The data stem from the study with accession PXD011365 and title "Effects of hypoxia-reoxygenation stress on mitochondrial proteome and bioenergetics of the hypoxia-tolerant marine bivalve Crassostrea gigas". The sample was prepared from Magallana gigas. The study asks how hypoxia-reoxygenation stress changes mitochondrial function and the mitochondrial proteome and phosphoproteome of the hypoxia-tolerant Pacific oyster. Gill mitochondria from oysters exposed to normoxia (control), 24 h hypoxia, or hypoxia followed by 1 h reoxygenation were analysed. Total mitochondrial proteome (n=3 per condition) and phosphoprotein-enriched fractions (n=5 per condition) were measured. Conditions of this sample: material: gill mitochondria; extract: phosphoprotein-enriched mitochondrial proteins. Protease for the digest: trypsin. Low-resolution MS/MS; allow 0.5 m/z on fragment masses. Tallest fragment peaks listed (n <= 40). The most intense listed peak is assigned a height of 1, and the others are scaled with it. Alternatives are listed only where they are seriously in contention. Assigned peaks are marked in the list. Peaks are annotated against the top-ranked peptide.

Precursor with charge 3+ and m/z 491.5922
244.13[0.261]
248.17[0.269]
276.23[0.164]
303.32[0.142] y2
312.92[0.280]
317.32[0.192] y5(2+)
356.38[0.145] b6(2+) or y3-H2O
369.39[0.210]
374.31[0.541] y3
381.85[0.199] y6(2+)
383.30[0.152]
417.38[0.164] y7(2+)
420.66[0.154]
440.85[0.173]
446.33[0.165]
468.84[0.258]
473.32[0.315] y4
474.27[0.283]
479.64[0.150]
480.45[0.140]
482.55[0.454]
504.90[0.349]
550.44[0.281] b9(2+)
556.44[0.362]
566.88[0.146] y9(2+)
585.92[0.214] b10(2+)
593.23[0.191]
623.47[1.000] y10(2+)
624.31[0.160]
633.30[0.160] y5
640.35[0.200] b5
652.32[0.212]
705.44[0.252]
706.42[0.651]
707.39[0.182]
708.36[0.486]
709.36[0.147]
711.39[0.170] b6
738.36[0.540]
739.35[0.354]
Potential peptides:
- NIIWIAEC[Carbamidomethyl]VAQR [0.99]
Intensity explained: 36% | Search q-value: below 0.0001 | Precursor neutral mass: 1471.755 Da